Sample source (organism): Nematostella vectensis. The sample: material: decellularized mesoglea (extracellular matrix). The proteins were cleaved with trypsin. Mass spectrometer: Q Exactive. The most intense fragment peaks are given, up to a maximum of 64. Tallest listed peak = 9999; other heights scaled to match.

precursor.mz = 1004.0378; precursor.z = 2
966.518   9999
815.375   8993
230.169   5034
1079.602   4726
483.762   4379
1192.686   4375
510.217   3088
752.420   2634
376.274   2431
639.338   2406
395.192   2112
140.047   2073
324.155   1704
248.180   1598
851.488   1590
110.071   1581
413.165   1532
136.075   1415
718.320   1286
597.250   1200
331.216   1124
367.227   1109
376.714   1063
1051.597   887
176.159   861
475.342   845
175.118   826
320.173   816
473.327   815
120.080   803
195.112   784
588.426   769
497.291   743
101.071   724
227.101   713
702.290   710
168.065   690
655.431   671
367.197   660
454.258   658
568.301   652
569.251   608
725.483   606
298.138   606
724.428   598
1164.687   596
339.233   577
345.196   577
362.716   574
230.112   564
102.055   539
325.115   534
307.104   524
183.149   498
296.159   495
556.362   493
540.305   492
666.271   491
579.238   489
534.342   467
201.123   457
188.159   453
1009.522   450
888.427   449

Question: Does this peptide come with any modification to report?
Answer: Yes. Present: a TMT 6/10/11-plex tag on the N-terminus.

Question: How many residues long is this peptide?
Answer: 17 amino acid residues.

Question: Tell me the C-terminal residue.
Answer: L/I (leucine or isoleucine).

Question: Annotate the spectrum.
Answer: 102.06: imm(E), 110.07: imm(H), 195.11: internal PP, 201.12: y2-H2O, 227.10: internal PE, 230.17: intact tag, 298.14: internal PEA, 324.16: internal PPE, 339.23: a1, 367.23: b1, 395.19: internal PPEA, 413.17: internal PEAD, 454.26: b2, 510.22: internal PPEAD, 540.31: b8^2, 568.30: b3, 597.25: internal PPEADS, 639.34: b4, 718.32: y7, 724.43: a5, 752.42: b5, 815.38: y8, 851.49: b6, 966.52: b7, 1079.60: b8, 1164.69: a9, 1192.69: b9

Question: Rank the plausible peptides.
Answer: [+229.1629]-HSNALVDILPPEADSSI (0.99)

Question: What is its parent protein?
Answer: 26S proteasome regulatory subunit 6B (NEMVEDRAFT_v1g236753, A7RYL2), residues 134 to 150 (other genes whose proteins hold it: 1).